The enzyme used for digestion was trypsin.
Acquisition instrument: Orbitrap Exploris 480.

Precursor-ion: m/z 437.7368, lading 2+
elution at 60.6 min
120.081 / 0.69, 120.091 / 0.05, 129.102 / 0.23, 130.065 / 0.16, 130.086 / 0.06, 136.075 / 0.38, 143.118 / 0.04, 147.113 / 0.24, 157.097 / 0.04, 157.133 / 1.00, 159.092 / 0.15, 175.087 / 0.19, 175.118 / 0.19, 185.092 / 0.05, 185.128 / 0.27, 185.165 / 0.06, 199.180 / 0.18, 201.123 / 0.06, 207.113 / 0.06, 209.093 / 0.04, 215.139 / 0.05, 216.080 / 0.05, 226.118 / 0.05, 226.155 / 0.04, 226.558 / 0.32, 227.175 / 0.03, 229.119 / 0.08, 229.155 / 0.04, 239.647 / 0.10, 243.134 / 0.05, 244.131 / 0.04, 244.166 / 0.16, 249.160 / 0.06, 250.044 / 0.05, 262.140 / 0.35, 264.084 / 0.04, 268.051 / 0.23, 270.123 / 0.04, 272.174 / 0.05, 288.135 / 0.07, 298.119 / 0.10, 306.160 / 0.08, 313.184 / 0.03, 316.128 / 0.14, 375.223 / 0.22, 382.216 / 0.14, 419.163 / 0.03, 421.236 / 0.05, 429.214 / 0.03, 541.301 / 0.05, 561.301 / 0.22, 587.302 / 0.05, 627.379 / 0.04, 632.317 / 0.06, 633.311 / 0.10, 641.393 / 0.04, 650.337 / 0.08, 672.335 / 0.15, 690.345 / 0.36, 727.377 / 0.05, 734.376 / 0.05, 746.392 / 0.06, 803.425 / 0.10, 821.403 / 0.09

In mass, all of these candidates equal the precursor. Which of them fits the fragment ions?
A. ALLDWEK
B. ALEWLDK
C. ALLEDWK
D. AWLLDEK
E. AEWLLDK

Answer: B (ALEWLDK). The counts of b and y ions that match are 4 for A, 7 for B, 4 for C, 2 for D and 4 for E.

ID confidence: firm
Explained peaks:
157.133	a2
690.345	y5
262.140	y2
185.128	b2
147.113	y1
129.102	y1-H2O
561.301	y4
375.223	y3
672.335	y5-H2O
159.092	Imm-W
803.425	y6
130.086	y1-NH3
244.131	y2-H2O
429.214	int. LEW